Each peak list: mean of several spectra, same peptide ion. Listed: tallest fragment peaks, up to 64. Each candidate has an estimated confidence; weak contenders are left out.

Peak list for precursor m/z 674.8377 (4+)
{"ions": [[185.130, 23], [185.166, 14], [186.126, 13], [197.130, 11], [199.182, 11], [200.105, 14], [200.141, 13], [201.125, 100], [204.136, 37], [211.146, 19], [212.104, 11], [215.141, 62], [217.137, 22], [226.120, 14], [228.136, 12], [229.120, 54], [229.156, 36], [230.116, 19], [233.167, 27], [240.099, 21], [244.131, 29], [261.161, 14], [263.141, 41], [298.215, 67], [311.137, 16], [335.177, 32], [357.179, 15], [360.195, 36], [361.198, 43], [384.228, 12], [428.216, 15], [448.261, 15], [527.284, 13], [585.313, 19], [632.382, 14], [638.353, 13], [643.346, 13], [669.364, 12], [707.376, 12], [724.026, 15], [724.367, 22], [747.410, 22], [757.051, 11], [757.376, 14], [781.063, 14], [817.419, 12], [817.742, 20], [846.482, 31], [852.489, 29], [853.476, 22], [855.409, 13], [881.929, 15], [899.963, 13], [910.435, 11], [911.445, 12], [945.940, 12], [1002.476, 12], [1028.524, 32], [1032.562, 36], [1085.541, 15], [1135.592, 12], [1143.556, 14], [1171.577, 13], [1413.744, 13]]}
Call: VEQAVNDAAHFTPFHWVDALLMGK
Confidence: almost certain
Alternatives: nothing close
PTMs: none | Calculated monoisotopic mass: 2695.3217 Da | Bond coverage: 15 of 23 | From protein: DNA polymerase III subunit delta (holA, P28630) | Species: Escherichia coli
Peaks accounted for: 204.136 y2, 335.177 y3, 448.261 y4, 632.382 y6, 747.410 y7, 846.482 y8, 1032.562 y9, 585.313 y10 2+, 1413.744 y12, 707.376 y12 2+, 899.963 y15 2+, 1028.524 y18 2+, 1085.541 y19 2+, 724.026 y19 3+, 757.051 y20 3+, 229.120 b2, 357.179 b3, 428.216 b4, 527.284 b5, 186.126 y2-H2O, 201.125 a2, 298.215 internal ALL, 724.367 y19 3+ M+1, 757.376 y20 3+ M+1

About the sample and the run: The sample is from Escherichia coli. The spectra were recorded with HCD fragmentation.